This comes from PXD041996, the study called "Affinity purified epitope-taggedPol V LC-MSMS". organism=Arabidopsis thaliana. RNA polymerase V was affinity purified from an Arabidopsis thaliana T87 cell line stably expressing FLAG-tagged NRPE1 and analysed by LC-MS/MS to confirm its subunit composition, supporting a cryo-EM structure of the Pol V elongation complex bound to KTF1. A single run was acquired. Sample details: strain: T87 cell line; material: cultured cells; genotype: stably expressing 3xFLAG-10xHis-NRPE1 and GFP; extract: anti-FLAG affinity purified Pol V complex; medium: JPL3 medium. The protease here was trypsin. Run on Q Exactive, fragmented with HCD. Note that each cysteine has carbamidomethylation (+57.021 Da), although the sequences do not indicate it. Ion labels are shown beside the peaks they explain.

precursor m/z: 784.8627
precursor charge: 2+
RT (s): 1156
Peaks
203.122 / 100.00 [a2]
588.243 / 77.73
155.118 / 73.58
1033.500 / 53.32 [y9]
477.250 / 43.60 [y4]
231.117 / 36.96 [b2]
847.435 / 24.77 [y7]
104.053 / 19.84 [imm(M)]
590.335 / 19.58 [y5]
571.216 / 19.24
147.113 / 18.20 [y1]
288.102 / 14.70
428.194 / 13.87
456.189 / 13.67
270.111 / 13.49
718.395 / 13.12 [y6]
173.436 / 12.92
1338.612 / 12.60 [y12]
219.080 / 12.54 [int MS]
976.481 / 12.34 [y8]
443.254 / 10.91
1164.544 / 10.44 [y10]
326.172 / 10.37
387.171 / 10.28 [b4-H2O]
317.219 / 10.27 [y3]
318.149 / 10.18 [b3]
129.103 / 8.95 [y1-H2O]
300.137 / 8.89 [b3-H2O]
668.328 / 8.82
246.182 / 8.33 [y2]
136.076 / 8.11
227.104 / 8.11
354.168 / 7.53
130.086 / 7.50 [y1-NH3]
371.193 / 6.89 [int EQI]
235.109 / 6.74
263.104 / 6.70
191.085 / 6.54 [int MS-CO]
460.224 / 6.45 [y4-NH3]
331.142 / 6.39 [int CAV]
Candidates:
* VMSSMGEEQICAVK, 0.99
PTMs: only the fixed ones
Elemental formula: C63H109N17O23S3
Error: +4.1 ppm
Intensity explained: 60%
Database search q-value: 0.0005
Neutral mass: 1567.711 Da
Peptide ends: one end was not made by the enzyme